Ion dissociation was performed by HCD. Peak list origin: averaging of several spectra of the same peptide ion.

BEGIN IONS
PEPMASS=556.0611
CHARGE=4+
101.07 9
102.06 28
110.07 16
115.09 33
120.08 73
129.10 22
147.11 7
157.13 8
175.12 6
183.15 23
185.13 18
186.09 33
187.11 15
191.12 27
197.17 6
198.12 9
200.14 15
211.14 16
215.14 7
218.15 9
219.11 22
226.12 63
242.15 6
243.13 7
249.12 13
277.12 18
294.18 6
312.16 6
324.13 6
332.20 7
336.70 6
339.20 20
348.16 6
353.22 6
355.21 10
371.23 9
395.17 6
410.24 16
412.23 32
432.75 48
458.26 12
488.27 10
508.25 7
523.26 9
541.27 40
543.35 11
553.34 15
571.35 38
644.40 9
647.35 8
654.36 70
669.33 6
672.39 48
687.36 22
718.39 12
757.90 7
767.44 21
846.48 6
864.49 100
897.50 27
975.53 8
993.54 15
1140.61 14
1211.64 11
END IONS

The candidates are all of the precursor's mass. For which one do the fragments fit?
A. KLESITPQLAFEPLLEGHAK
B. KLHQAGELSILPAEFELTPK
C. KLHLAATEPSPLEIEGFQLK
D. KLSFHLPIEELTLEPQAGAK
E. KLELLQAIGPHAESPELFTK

Option A. Matches (b and y ions) = 18 for A, 3 for B, 3 for C, 4 for D and 3 for E.

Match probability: 99%
Peak annotations: 147.11 (y1); 218.15 (y2); 355.21 (y3); 412.23 (y4); 541.27 (y5); 654.36 (y6); 767.44 (y7); 864.49 (y8); 432.75 (y8^2); 993.54 (y9); 1140.61 (y10); 1211.64 (y11); 371.23 (b3); 458.26 (b4); 571.35 (b5); 672.39 (b6); 336.70 (b6^2); 897.50 (b8); 129.10 (y1-18); 200.14 (y2-18); 523.26 (y5-18); 846.48 (y8-18); 975.53 (y9-18); 488.27 (y9-18^2); 718.39 (y13-17^2); 353.22 (b3-18); 553.34 (b5-18); 543.35 (a5); 644.40 (a6); 157.13 (internal-LA-28); 183.15 (internal-PL-28); 185.13 (internal-LA); 191.12 (internal-AF-28); 198.12 (internal-PQ-28); 211.14 (internal-PL); 215.14 (internal-IT); 219.11 (internal-AF); 226.12 (internal-PQ); 242.15 (internal-QL); 243.13 (internal-LE); 249.12 (internal-FE-28); 277.12 (internal-FE); 324.13 (internal-EGH); 332.20 (internal-LAF); 339.20 (internal-PQL); 348.16 (internal-AFE); 395.17 (internal-EGHA); 410.24 (internal-PQLA); 647.35 (internal-PLLEGH); 101.07 (imm(Q)); 102.06 (imm(E)); 110.07 (imm(H)); 120.08 (imm(F))